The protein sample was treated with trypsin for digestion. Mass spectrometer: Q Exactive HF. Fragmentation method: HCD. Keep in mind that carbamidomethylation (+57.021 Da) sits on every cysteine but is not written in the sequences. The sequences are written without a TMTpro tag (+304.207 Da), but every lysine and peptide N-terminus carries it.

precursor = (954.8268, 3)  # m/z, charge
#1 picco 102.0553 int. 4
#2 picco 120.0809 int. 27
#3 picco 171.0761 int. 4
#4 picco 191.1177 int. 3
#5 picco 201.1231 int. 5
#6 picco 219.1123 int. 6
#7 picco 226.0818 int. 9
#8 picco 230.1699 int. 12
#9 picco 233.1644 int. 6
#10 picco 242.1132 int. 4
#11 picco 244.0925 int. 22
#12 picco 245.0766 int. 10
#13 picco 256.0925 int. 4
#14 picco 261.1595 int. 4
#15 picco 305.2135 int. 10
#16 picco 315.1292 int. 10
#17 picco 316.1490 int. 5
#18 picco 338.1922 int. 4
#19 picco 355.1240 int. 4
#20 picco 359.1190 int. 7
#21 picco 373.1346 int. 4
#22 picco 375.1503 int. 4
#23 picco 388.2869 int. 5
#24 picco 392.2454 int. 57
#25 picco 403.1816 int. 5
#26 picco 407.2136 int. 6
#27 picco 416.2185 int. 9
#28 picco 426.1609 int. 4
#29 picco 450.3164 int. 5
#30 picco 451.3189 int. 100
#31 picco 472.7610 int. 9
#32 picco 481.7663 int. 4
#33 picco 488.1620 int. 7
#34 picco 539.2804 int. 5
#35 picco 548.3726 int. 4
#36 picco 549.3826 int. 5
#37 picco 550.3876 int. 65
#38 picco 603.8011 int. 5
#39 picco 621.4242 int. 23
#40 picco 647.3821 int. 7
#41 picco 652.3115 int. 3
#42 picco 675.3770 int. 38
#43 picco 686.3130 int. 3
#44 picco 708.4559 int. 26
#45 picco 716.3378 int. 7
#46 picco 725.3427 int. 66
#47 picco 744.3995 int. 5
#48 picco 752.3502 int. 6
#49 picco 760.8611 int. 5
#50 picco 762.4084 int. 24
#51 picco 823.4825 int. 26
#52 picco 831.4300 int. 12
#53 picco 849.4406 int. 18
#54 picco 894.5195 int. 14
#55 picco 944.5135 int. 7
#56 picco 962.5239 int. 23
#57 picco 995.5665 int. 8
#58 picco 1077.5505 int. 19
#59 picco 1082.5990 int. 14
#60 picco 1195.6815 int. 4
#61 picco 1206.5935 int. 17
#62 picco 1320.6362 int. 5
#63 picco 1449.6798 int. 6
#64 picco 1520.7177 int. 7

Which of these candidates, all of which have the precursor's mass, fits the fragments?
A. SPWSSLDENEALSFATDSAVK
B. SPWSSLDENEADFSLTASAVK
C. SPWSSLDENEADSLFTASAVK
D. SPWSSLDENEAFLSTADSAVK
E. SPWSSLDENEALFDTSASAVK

SPWSSLDENEAFLSTADSAVK (D). Match counts for b and y ions: 16 for A, 14 for B, 14 for C, 19 for D and 15 for E.

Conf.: 99%
Peak annotations:
imm(E)	102.0553
imm(F)	120.0809
internal-AF-CO	191.1177
internal-SL	201.1231
internal-AF	219.1123
internal-EN-H2O	226.0818
internal-FL-CO	233.1644
internal-EN	244.0925
internal-DE	245.0766
internal-FL	261.1595
intact tag	305.2135
internal-NEA	315.1292
internal-SLD	316.1490
internal-ENE-H2O	355.1240
internal-DEN	359.1190
internal-ENE	373.1346
internal-STAD	375.1503
b1	392.2454
internal-SSLD	403.1816
y1	451.3189
internal-DENE	488.1620
y2	550.3876
y3	621.4242
a3	647.3821
b3	675.3770
internal-PWSSLD	686.3130
y4	708.4559
b4-H2O	744.3995
b4	762.4084
y5	823.4825
b5-H2O	831.4300
b5	849.4406
y6	894.5195
b6-H2O	944.5135
b6	962.5239
y7	995.5665
b7	1077.5505
y8	1082.5990
y9	1195.6815
b8	1206.5935
b9	1320.6362
b10	1449.6798
b11	1520.7177